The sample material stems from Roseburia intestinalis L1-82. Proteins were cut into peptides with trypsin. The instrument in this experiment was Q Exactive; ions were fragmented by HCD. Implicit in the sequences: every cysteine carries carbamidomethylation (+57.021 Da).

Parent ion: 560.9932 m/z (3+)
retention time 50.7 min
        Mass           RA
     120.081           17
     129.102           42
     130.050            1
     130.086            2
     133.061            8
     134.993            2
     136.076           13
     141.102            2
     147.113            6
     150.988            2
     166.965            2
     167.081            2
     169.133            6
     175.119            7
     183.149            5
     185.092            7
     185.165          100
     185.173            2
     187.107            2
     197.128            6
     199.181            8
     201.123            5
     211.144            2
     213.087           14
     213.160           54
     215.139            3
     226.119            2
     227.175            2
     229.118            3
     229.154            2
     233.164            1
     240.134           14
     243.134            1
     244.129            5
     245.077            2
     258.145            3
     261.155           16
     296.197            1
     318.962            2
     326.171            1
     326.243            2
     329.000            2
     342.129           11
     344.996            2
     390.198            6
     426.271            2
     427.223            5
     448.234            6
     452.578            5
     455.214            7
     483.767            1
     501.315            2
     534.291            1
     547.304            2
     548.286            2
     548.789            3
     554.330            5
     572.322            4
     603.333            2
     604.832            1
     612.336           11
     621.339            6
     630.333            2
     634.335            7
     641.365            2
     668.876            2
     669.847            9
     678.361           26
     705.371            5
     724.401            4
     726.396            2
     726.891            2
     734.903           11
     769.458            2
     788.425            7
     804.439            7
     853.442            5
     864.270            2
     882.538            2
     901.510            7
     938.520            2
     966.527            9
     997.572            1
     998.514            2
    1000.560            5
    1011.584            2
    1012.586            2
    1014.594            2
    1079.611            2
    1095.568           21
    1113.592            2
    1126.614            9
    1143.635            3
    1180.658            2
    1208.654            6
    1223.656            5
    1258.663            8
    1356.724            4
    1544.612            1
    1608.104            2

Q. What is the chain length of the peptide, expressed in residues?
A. 14 residues long.

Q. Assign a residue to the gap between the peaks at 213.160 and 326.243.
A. The residue mass of leucine or isoleucine (L/I) is 113.084, which matches the gap of 113.083.

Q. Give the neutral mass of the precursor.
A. 1679.958 Da [(m/z − 1.00728) × 3].

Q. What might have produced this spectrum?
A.
1) VILPDELLRELEKN 0.99

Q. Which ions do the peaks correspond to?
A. y1 = 133.061, y2 = 261.155, y3 = 390.198, y6 = 788.425, y7 = 901.510, y8 = 1014.594, y9 = 1143.635, y9^2+ = 572.322, y10 = 1258.663, y11^2+ = 678.361, y11^3+ = 452.578, y12^2+ = 734.903, b2 = 213.160, b3 = 326.243, y2-NH3 = 244.129, y8-NH3 = 997.572, y9-NH3 = 1126.614, y11-NH3^2+ = 669.847, y12-NH3^2+ = 726.396, a2 = 185.165, int LP-CO = 183.149, int PD-CO = 185.092, int IL-CO = 199.181, int LP = 211.144, int PD = 213.087, int EL-CO = 215.139, int IL = 227.175, int EK-H2O = 240.134, int EL = 243.134, int DE = 245.077, int EK = 258.145, int LPD = 326.171, int PDE = 342.129, int LPDE = 455.214, int PDELLR = 724.401, y12-NH3^2+ 13C = 726.891